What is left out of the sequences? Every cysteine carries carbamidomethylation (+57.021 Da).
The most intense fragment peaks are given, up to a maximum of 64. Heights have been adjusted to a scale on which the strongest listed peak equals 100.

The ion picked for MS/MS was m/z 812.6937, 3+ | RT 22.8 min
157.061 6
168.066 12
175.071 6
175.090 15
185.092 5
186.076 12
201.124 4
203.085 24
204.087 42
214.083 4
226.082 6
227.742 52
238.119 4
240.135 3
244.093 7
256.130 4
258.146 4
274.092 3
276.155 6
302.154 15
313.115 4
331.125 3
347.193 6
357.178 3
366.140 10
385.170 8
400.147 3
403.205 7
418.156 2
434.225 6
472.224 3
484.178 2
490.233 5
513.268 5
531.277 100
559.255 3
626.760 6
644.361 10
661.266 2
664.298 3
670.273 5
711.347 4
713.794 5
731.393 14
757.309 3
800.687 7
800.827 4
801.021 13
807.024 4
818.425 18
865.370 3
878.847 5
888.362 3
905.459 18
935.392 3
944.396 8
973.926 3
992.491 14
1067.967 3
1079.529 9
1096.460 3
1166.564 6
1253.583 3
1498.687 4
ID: MAVTSSSGGSSGSSSSSSSSSIPSAEK
ID confidence: 99%
Other candidates: none
PTMs: none; Molecular formula: C93H158N28O46S; Error: -0.5 ppm; Backbone bonds with an ion: 19 of 26; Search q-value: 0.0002; Precursor neutral mass: 2435.059 Da
What each peak is: {"int. SS-H2O": 157.061, "int. SS": 175.071, "a2+": 175.090, "int. PS": 185.092, "int. VT": 201.124, "b2+": 203.085, "int. PSA-H2O": 238.119, "int. PSA": 256.130, "y2-H2O+": 258.146, "y2+": 276.155, "b3+": 302.154, "y3+": 347.193, "int. PSAE": 385.170, "b4+": 403.205, "y4+": 434.225, "b5-H2O+": 472.224, "b5+": 490.233, "y5-H2O+": 513.268, "y5+": 531.277, "b6-H2O+": 559.255, "y6+": 644.361, "b7+": 664.298, "y7+": 731.393, "precursor-NH3+++": 807.024, "y8+": 818.425, "b10+": 865.370, "y9+": 905.459, "y22++": 973.926, "y10+": 992.491, "y24++": 1067.967, "y11+": 1079.529, "b13+": 1096.460, "y12+": 1166.564, "y13+": 1253.583}

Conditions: Proteolysis was carried out with trypsin. Fragment ions were generated by HCD.